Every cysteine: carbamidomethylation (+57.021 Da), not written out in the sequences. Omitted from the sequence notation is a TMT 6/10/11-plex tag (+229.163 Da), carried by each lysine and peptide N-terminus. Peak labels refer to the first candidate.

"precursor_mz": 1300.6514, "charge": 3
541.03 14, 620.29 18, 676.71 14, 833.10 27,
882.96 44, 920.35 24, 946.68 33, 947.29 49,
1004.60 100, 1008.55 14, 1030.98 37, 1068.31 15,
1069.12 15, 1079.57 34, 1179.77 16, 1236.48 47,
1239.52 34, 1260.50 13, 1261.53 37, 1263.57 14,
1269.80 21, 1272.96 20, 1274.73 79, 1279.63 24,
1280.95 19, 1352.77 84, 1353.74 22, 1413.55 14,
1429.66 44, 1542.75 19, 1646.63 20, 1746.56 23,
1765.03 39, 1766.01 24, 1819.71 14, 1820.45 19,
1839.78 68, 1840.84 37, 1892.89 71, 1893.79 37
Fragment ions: 1429.66 is y11, 1542.75 is y12, 1839.78 is y15, 920.35 is y15²⁺, 1004.60 is y17²⁺, 1274.73 is y22²⁺, 1008.55 is b8, 1239.52 is b10, 620.29 is b10²⁺, 1352.77 is b11, 676.71 is b11²⁺, 1765.03 is b15, 882.96 is b15²⁺, 1892.89 is b16, 947.29 is b16²⁺, 1030.98 is b18²⁺, 1179.77 is b21²⁺, 1236.48 is b22²⁺, 1279.63 is b23²⁺, 1746.56 is b30²⁺, 1819.71 is b31²⁺, 1068.31 is y18²⁺ or y8-NH3, 1079.57 is b9 or b19²⁺, 1646.63 is b28²⁺ or y29²⁺, 1353.74 is b11 iso1, 1766.01 is b15 iso1, 1840.84 is y15 iso1, 1893.79 is b16 iso1
Ranked matches: {"GHALGETLACLPSEVQPAPSLLSQEEW[Dioxidation]ESLFSR": "35%", "other": "65%"}

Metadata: The sample comes from Mus musculus. Liver proteomes from male and female mice of 58 Collaborative Cross inbred strains were profiled to study genetic and sex regulation of protein abundance and map protein QTLs. Samples were multiplexed in twelve TMT11plex sets with a pooled reference channel, each fractionated before LC-MS/MS. Sample conditions: material: liver; strain: Collaborative Cross inbred strains (mixed); mixed: 10 Collaborative Cross mice of both sexes plus pooled reference channel. The protease here was trypsin. MS2 spectra: CID, acquired on Orbitrap Fusion Lumos. Expect fragment mass errors of up to 0.5 m/z.